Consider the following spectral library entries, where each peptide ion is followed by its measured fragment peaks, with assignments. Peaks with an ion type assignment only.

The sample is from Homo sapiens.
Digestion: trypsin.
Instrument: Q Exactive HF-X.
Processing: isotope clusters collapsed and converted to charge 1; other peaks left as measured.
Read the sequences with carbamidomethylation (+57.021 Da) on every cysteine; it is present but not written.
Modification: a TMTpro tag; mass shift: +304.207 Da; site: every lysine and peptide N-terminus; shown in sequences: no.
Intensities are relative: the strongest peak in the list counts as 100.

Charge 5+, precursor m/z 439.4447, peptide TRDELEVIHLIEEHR
110.072, 100 (H immonium) / 1048.561, 97 (b6) / 1147.629, 45 (b7) / 683.348, 37 (y5)
1260.713, 37 (b8) / 806.433, 35 (b4) / 796.432, 29 (y6) / 312.179, 27 (y2)
175.119, 26 (y1) / 1020.566, 24 (a6) / 570.264, 23 (y4) / 251.150, 23 (int. IH)
933.489, 21 (y7) / 919.518, 20 (b5) / 223.156, 17 (int. IH-28) / 1119.635, 16 (a7)
778.439, 13 (a4) / 441.221, 12 (y3) / 1397.772, 12 (b9) / 677.391, 10 (b3)
212.109, 10 (y3-18^2+) / 199.181, 8 (int. LI-28) / 156.593, 7 (y2^2+) / 891.523, 7 (a5)
552.253, 7 (y4-18) / 915.479, 6 (y7-18) / 364.234, 5 (int. IHL) / 1232.719, 5 (a8)
311.835, 4 (y7^3+) / 423.211, 3 (y3-18) / 158.093, 3 (y1-17) / 295.152, 3 (y2-17)
789.408, 3 (b4-17) / 1369.776, 3 (a9) / 112.087, 3 (R-17 immonium) / 350.219, 3 (int. VIH)
493.280, 2 (int. HLIE) / 1046.570, 2 (y8) / 294.168, 2 (y2-18) / 243.134, 2 (int. EL)
227.176, 2 (int. LI) / 281.685, 2 (b2^2+) / 665.336, 2 (y5-18) / 215.139, 2 (int. EL-28)
Confidence in the match: confident

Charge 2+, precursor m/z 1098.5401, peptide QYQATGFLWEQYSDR
175.119, 100 (y1) / 305.214, 58 (whole tag) / 433.274, 48 (b1) / 724.398, 26 (b3)
1472.682, 23 (y12) / 668.302, 22 (y5) / 1300.599, 20 (y10) / 1763.801, 19 (y14)
1213.656, 18 (b8) / 596.338, 17 (b2) / 405.280, 15 (a1) / 1100.571, 15 (b7)
159.092, 12 (W immonium) / 696.401, 12 (a3) / 983.422, 11 (y7) / 158.092, 10 (y1-17)
1401.651, 10 (y11) / 797.344, 10 (y6) / 568.343, 9 (a2) / 1096.502, 9 (y8)
795.431, 8 (b4) / 136.076, 8 (Y immonium)
Confidence in the match: confident

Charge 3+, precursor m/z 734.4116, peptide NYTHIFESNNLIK
110.072, 100 (H immonium) / 820.428, 83 (b4) / 683.370, 73 (b3) / 451.321, 58 (y1)
564.405, 38 (y2) / 933.513, 35 (b5) / 792.433, 35 (a4) / 665.359, 30 (b3-18)
802.418, 29 (b4-18) / 582.322, 18 (b2) / 1080.581, 14 (b6) / 305.214, 13 (whole tag)
419.258, 11 (b1) / 677.489, 10 (y3) / 905.518, 9 (a5) / 120.081, 8 (F immonium)
655.375, 6 (a3) / 1524.740, 6 (b10) / 136.076, 6 (Y immonium) / 791.532, 5 (y4)
554.326, 5 (a2) / 277.119, 4 (int. FE) / 1507.719, 4 (b10-17) / 1410.707, 3 (b9)
202.082, 3 (int. SN) / 251.151, 3 (int. HI) / 1052.587, 3 (a6) / 223.155, 3 (int. HI-28)
1268.716, 3 (y8) / 261.160, 3 (int. IF) / 316.125, 3 (int. SNN) / 233.165, 3 (int. IF-28)
1392.687, 3 (b9-18) / 905.576, 2 (y5) / 1296.658, 2 (b8) / 229.093, 2 (int. NN)
993.612, 2 (y6 isotope) / 992.607, 2 (y6) / 810.464, 2 (y11^2+) / 249.124, 2 (int. FE-28)
1251.693, 2 (y8-17) / 975.582, 2 (y6-17)
Confidence in the match: confident

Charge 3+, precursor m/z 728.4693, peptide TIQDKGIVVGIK
451.321, 100 (y1) / 2183.401, 78 (precursor) / 621.427, 78 (y3) / 1364.843, 67 (b7)
1463.910, 60 (b8) / 720.496, 48 (y4) / 762.433, 47 (b4) / 1251.759, 46 (b6)
305.214, 37 (whole tag) / 819.565, 36 (y5) / 1336.846, 34 (a7) / 406.263, 32 (b1)
1562.980, 31 (b9) / 1620.004, 26 (b10) / 1421.975, 22 (y8) / 564.405, 19 (y2)
519.347, 18 (b2) / 989.671, 18 (y7) / 647.407, 18 (b3) / 1194.737, 17 (b5)
1778.147, 8 (y11) / 932.649, 7 (y6)
Confidence in the match: confident

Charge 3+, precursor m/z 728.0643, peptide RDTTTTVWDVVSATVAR
1380.709, 100 (b9) / 802.479, 49 (y8) / 917.506, 47 (y9) / 604.342, 44 (y6)
703.410, 42 (y7) / 1103.586, 42 (y10) / 159.092, 39 (W immonium) / 980.535, 33 (b6)
1051.609, 33 (a7) / 1079.603, 29 (b7) / 175.119, 28 (y1) / 2182.181, 24 (precursor)
962.523, 19 (b6-18) / 1479.776, 18 (b10) / 952.539, 16 (a6) / 517.309, 11 (y5)
302.114, 10 (int. WD) / 305.214, 9 (whole tag) / 1202.652, 9 (y11) / 158.093, 7 (y1-17)
229.130, 7 (y2-17) / 446.273, 7 (y4) / 1061.592, 6 (b7-18) / 401.182, 6 (int. VWD)
1265.680, 5 (b8) / 1578.845, 5 (b11) / 440.248, 5 (b5^2+) / 1303.699, 5 (y12)
173.129, 5 (int. TV-28) / 201.124, 5 (int. TV)
Confidence in the match: confident

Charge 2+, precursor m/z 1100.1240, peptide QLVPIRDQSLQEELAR
2199.241, 100 (precursor) / 645.426, 6 (b3) / 175.119, 6 (y1) / 1073.558, 6 (y9)
1126.692, 5 (b7) / 1537.799, 5 (y13-17) / 1841.010, 5 (b13) / 546.358, 4 (b2)
433.273, 3 (b1) / 488.283, 3 (y4) / 1711.964, 3 (b12) / 1954.091, 3 (b14)
359.240, 2 (y3) / 1997.133, 2 (a15) / 2025.125, 2 (b15) / 1188.589, 2 (y10)
1055.547, 1 (y9-18) / 1554.825, 1 (y13)
Confidence in the match: confident